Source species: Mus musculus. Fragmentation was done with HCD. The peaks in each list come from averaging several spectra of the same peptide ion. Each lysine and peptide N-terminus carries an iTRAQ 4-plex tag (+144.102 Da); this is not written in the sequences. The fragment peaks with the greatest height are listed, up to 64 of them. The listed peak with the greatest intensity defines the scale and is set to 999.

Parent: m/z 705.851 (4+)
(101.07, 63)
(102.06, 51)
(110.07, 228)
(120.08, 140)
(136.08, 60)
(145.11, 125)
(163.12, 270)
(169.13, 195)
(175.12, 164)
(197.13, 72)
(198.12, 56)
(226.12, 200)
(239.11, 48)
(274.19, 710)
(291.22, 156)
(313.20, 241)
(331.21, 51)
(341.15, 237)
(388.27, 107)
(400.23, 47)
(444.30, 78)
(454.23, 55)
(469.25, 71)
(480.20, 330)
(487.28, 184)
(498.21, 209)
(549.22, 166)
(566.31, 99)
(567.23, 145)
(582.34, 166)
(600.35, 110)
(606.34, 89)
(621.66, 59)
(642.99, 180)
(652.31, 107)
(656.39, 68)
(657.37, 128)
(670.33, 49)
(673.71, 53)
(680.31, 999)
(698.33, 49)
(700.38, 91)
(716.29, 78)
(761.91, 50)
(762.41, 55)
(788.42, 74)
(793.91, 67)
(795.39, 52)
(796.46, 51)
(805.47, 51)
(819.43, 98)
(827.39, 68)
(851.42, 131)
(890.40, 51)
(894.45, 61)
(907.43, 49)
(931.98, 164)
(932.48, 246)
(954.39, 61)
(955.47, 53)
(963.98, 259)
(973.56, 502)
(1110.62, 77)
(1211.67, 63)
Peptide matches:
  S(+79.97)VSSIPVPQDIM(+15.99)DTHPASGKDVR (prob. 75%)
  SVS(+79.97)SIPVPQDIM(+15.99)DTHPASGKDVR (prob. 25%)
The peaks do not settle the modification site.
Source protein: Autophagy-related protein 16-1 (Atg16l1, Q8C0J2); Position in protein: 287-309
Assignments under the best match: b5-H2O+ 680.31, y2+ 274.19, y8+ 973.56, b3-H2O+ 480.20, y16++ 963.98, y16-CH4SO++ isotope 932.48, b2-H3PO4+ 313.20, internal PQD 341.15, immonium H 110.07, b3+ 498.21, internal PQ 226.12, internal PV-CO 169.13, y8++ 487.28, y16+++ 642.99, y1+ 175.12, y16-CH4SO++ 931.98, b4-H2O+ 567.23, y14++ 851.42, whole tag 145.11, b5-H3PO4+ 600.35, y14-CH4SO++ 819.43, internal PASGKD 700.38, y10++ 606.34, internal PQDIM(+15.99)D 716.29, y9+ 1110.62, internal PV 197.13, y13++ 793.91, y10+ 1211.67, immonium Q 101.07, b7+ 894.45, internal PQ-CO 198.12, y13-CH4SO++ isotope 762.41, internal PQDI 454.23, y16-NH3++ 955.47, b6+ 795.39, y4++ 331.21, y6+ 805.47, y13-CH4SO++ 761.91, b5+ 698.33, a5+ 670.33, internal TH 239.11, b3-H3PO4+ 400.23